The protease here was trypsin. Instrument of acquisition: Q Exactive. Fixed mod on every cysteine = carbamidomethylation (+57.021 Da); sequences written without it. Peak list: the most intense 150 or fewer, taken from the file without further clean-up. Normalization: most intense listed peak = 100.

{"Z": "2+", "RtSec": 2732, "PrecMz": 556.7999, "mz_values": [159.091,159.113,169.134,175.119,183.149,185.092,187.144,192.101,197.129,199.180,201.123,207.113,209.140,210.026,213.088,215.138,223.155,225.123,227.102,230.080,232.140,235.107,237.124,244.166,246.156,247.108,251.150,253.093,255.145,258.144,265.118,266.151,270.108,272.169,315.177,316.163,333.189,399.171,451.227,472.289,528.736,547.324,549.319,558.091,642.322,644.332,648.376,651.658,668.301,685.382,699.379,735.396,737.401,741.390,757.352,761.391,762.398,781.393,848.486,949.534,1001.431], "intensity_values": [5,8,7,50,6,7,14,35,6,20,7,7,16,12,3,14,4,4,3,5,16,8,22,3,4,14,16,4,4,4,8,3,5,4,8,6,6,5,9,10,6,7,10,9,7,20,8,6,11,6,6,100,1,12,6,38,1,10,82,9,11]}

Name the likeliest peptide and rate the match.
1. YTISTTLSAR (secure)

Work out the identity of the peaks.
735.396 [y7]; 848.486 [y8]; 175.119 [y1]; 237.124 [a2]; 247.108 [b2-H2O]; 187.144 [internal TI-CO]; 215.138 [internal TI]; 949.534 [y9]; 648.376 [y6]; 315.177 [y3-H2O]; 265.118 [b2]; 201.123 [internal IS]; 547.324 [y5]; 333.189 [y3]; 197.129 [internal TI-H2O]; 316.163 [y3-NH3]; 246.156 [y2]

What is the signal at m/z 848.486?
Assignment for m/z 848.486: y8, i.e. the last 8 residues (ISTTLSAR), charge 1+.

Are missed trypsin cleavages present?
None.

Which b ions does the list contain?
b2.

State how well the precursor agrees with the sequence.
The computed m/z is 556.8009; the error is therefore -1.9 ppm.